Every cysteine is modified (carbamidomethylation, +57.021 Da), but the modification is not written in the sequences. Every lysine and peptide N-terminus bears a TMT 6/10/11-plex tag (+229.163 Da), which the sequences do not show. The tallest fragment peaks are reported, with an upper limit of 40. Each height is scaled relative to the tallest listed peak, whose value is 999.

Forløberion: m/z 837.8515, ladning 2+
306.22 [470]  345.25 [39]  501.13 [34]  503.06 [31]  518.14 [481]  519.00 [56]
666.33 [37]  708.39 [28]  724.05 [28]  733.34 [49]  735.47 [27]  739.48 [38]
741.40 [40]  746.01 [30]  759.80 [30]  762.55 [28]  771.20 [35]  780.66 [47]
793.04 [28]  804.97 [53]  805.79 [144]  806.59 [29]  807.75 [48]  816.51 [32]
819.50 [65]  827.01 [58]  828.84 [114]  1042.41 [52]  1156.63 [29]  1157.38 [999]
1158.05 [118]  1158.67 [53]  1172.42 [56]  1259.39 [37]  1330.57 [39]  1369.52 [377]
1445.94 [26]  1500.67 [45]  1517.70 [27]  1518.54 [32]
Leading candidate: DASYCSQ[Deamidated]DPDMR
Assignment confidence: 98%
Modifications: deamidation on Q7 | Theoretical neutral mass: 1673.6864 Da | Precursor mass error: +1.2 ppm | Intensity explained: 72% | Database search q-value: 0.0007 | Protein: Hect e3 ubiquitin (PAPYR_5914, A0ABQ8UIW6) | Position in protein: 453-464
Annotation:
306.22,y2
518.14,y4
1172.42,y9
1259.39,y10
1330.57,y11
345.25,b1
503.06,b3
666.33,b4
1042.41,b7
1157.38,b8
1369.52,b10
1500.67,b11
501.13,y4-NH3
828.84,precursor-H2O(2+)
519.00,y4 isotope

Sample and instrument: The sample comes from Paratrimastix pyriformis. Experimental condition: material: cells; tmt channels: differential centrifugation subcellular fractions (LOPIT). The proteins underwent trypsin digestion. Instrument: Orbitrap Fusion (fragmentation by CID). Fragment m/z values are accurate only to about 0.5.